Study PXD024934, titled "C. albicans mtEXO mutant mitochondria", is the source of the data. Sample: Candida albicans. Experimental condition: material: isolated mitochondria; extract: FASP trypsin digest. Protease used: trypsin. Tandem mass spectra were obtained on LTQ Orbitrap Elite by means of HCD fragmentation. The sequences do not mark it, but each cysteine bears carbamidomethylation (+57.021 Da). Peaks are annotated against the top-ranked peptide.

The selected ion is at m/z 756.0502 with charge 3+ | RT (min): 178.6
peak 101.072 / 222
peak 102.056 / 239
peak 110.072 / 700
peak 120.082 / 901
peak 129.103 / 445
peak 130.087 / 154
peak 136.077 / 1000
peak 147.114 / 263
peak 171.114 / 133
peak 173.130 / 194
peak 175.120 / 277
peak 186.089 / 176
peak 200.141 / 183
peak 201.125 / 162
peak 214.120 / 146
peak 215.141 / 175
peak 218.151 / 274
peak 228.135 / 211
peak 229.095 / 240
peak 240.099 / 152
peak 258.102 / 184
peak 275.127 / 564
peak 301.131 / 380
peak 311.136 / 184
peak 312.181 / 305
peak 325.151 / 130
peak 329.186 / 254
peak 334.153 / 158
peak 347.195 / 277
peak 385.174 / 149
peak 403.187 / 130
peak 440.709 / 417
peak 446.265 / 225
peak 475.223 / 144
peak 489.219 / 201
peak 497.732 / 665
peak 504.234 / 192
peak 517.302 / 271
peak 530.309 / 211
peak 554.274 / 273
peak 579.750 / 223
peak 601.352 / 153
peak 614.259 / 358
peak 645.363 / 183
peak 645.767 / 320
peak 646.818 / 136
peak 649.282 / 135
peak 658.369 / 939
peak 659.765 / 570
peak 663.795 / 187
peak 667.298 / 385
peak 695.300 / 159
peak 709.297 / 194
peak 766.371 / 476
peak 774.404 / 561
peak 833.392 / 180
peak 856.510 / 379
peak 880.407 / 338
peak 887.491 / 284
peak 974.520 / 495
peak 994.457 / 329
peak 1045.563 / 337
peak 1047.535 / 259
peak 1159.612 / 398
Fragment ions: 147.114 is y1+; 218.151 is y2+; 347.195 is y3+; 446.265 is y4+; 517.302 is y5+; 645.363 is y6+; 774.404 is y7+; 887.491 is y8+; 974.520 is y9+; 1045.563 is y10+; 1159.612 is y11+; 275.127 is b2+; 403.187 is b3+; 504.234 is b4+; 667.298 is b5+; 334.153 is b5++; 766.371 is b6+; 880.407 is b7+; 440.709 is b7++; 994.457 is b8+; 497.732 is b8++; 554.274 is b9++; 646.818 is b11++; 129.103 is y1-H2O+; 130.087 is y1-NH3+; 200.141 is y2-H2O+; 201.125 is y2-NH3+; 329.186 is y3-H2O+; 385.174 is b3-H2O+; 649.282 is b5-H2O+; 325.151 is b5-H2O++; 489.219 is b8-NH3++; 171.114 is internal AV; 186.089 is internal NA; 214.120 is internal VN; 228.135 is internal NL; 229.095 is internal NN; 101.072 is imm Q; 102.056 is imm E; 110.072 is imm H; 136.077 is imm Y
Shortlist: {"HHQTYVNNLNASIEQAVEAK": 0.99}
Mods: none
Matched intensity: 64%
Measured neutral mass: 2265.129 Da
Residues whose order the peaks leave open: none